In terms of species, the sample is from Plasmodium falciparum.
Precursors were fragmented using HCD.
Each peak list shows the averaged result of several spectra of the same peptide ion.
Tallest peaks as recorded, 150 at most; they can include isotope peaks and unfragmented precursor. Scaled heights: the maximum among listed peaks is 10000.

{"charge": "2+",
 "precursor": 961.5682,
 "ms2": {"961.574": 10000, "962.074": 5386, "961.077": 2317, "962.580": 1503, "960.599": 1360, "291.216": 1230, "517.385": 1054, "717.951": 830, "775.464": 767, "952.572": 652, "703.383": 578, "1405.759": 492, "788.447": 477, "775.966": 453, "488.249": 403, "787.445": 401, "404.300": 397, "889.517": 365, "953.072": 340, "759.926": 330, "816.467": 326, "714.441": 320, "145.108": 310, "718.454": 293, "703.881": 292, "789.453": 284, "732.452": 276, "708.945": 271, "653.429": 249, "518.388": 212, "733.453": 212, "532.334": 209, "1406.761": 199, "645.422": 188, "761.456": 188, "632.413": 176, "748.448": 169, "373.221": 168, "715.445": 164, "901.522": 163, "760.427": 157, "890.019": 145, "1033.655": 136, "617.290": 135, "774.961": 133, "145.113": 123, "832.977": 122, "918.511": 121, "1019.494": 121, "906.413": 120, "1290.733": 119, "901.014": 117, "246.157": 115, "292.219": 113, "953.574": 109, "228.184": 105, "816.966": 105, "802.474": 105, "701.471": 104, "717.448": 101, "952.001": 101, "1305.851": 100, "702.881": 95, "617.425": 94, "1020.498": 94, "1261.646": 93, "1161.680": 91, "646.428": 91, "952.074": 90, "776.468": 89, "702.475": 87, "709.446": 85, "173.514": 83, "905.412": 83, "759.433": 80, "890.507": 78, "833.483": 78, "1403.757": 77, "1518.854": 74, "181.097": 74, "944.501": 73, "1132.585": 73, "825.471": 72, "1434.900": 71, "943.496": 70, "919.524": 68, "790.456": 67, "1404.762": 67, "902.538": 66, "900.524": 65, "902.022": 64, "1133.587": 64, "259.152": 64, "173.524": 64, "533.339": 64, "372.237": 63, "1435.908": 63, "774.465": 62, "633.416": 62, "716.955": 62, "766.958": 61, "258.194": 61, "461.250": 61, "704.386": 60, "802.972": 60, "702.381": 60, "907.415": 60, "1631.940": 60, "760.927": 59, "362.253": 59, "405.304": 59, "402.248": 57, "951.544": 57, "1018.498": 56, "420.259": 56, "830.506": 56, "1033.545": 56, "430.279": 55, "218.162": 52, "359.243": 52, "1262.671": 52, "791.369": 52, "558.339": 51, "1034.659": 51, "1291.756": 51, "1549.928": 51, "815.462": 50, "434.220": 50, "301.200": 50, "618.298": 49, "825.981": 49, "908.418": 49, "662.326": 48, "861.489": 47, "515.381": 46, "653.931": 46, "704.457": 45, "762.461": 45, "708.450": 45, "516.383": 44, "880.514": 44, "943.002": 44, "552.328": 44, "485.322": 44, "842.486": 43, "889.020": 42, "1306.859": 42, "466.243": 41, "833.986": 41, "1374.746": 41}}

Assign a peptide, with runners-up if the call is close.
#1 (+144.10)-LDDEK(+144.10)K(+144.10)EDLLK(+144.10) 99%

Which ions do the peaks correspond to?
291.216 is y(1) | 404.300 is y(2) | 517.385 is y(3) | 632.413 is y(4) | 761.456 is y(5) | 1033.655 is y(6) | 1305.851 is y(7) | 653.429 is y(7)^2 | 1434.900 is y(8) | 717.951 is y(8)^2 | 1549.928 is y(9) | 775.464 is y(9)^2 | 832.977 is y(10)^2 | 258.194 is b(1) | 373.221 is b(2) | 488.249 is b(3) | 617.290 is b(4) | 1161.680 is b(6) | 1290.733 is b(7) | 1405.759 is b(8) | 703.383 is b(8)^2 | 1518.854 is b(9) | 759.926 is b(9)^2 | 1631.940 is b(10) | 816.467 is b(10)^2 | 708.945 is y(8)-H2O^2 | 766.958 is y(9)-NH3^2 | 952.572 is precursor-H2O^2 | 961.574 is precursor^2 | 402.248 is EK(+144.10) internal | 145.108 is tag ion | 292.219 is y(1) isotope | 405.304 is y(2) isotope | 518.388 is y(3) isotope | 618.298 is b(4) isotope | 633.416 is y(4) isotope | 653.931 is y(7)^2 isotope | 703.881 is b(8)^2 isotope | 704.386 is b(8)^2 2nd isotope | 709.446 is y(8)-H2O^2 isotope | 718.454 is y(8)^2 isotope | 760.427 is b(9)^2 isotope | 760.927 is b(9)^2 2nd isotope | 762.461 is y(5) isotope | 775.966 is y(9)^2 isotope | 776.468 is y(9)^2 2nd isotope | 816.966 is b(10)^2 isotope | 833.483 is y(10)^2 isotope | 833.986 is y(10)^2 2nd isotope | 953.072 is precursor-H2O^2 isotope | 953.574 is precursor-H2O^2 2nd isotope | 962.074 is precursor^2 isotope | 962.580 is precursor^2 2nd isotope | 1034.659 is y(6) isotope | 1291.756 is b(7) isotope | 1306.859 is y(7) isotope | 1406.761 is b(8) isotope | 1435.908 is y(8) isotope

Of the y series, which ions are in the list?
y1, y2, y3, y4, y5, y6, y7, y8, y9 and y10.

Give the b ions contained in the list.
b1, b2, b3, b4, b6, b7, b8, b9 and b10.

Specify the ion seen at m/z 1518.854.
m/z 1518.854 represents b(9), namely the first 9 residues (LDDEKKEDL), charge 1+.